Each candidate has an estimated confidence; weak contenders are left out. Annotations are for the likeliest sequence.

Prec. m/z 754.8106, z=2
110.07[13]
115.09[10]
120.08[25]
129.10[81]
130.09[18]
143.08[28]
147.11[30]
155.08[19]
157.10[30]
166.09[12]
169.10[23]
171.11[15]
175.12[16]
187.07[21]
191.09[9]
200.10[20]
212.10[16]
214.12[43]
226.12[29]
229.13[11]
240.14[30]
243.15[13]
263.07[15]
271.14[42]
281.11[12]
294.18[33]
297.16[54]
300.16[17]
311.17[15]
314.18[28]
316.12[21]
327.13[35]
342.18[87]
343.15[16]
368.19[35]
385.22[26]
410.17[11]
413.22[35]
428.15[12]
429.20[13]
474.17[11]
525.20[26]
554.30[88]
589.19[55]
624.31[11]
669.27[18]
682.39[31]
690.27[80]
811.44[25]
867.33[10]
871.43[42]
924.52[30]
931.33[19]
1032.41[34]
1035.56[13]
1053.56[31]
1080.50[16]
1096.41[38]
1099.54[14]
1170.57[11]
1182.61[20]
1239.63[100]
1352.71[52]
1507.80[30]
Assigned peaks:
- y1 +F, 166.09
- y2 +D, 281.11
- y3 +M(ox), 428.15
- y11, 1096.41
- b2 +AA, 143.08
- b3 +A, 214.12
- b5 +AG, 342.18
- b6 +A, 413.22
- b9 +PGG, 624.31
- y7-64, 690.27
- y11-64, 1032.41
- a2, 115.09
- a5, 314.18
- a6, 385.22
- F immonium, 120.08
Peptide call: AAAAGAPGGMPGGDM(ox)DF [high, 85%] or AAAAGAPGGM(ox)PGGDMDF [very low, 15%]
Localization is not certain.
Monoisotopic mass: 1507.6072 Da
Bond coverage: 8 of 16
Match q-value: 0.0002
Order not fixed by the main ion series: A4-G5, P7-G9, M10-D14

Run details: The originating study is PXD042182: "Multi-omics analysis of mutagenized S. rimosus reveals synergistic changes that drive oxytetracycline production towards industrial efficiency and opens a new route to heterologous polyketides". Biological source: Streptomyces rimosus subsp. rimosus. Sample conditions: material: cells. Digest: trypsin. Which instrument? Q Exactive HF. Multiply charged fragments may be listed at their singly charged m/z, since the data were charge-deconvoluted.